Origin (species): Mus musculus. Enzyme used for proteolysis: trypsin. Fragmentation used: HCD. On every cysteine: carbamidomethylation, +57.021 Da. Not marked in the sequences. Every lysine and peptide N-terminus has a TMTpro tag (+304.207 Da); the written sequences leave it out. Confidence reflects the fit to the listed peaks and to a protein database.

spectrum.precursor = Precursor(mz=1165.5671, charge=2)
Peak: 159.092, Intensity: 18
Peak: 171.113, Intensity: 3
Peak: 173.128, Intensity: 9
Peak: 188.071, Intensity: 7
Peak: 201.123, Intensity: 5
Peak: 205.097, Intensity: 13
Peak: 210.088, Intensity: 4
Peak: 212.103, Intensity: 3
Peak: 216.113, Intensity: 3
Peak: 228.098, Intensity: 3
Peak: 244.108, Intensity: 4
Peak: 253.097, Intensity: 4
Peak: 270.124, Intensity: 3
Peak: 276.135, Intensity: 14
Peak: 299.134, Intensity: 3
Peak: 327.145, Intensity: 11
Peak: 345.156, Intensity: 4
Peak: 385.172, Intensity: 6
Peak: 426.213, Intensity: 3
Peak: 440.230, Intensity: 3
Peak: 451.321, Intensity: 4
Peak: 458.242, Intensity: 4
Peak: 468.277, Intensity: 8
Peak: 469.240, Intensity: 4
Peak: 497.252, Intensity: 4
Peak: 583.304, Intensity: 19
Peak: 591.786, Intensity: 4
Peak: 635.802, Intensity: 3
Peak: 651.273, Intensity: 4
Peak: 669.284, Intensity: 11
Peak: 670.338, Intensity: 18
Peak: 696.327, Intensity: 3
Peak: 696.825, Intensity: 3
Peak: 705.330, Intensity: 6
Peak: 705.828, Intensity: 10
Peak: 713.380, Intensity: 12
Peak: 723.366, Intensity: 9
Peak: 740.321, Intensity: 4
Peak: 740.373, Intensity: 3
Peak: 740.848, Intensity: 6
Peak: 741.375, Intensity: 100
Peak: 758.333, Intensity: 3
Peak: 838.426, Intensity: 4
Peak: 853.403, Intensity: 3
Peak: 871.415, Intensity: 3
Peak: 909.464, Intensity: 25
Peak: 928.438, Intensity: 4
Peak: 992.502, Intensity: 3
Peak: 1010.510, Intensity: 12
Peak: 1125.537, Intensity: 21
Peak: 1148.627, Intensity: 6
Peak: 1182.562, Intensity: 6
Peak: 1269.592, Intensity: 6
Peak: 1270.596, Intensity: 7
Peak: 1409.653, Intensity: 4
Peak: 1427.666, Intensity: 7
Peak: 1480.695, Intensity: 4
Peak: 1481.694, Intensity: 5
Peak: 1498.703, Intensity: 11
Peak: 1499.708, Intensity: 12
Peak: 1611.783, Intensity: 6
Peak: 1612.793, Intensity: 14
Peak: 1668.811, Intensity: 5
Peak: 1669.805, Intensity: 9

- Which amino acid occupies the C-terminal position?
  W, tryptophan.

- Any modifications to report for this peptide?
  Nope.

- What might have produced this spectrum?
  YDSAPATDGSGTALGWTVAW (99%)

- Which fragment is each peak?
  741.375 (b4); 909.464 (b6); 1125.537 (b8); 583.304 (b2); 670.338 (b3); 159.092 (immonium W); 276.135 (y2); 205.097 (y1); 1499.708 (b13+i); 1010.510 (b7); 713.380 (a4); 1498.703 (b13); 327.145 (GWT-H2O internal); 173.128 (TV-CO internal); 723.366 (b4-H2O); 468.277 (b1); 1270.596 (b10+i); 1427.666 (b12); 1611.783 (b14); 1182.562 (b9); 1269.592 (b10); 385.172 (PATD internal); 201.123 (TV internal); 1481.694 (b13-H2O+i); 1668.811 (b15); 838.426 (b5); 1480.695 (b13-H2O); 244.108 (GW internal); 1409.653 (b12-H2O); 458.242 (y4-H2O); 345.156 (GWT internal); 216.113 (GW-CO internal); 992.502 (b7-H2O); 171.113 (LG internal)

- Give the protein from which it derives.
  Streptavidin (P22629, Streptomyces avidinii), residues 84 to 103.

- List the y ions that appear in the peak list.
  y1 and y2.

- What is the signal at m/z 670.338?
  You are looking at b3 at m/z 670.338, which corresponds to the first 3 residues (YDS), charge 1+.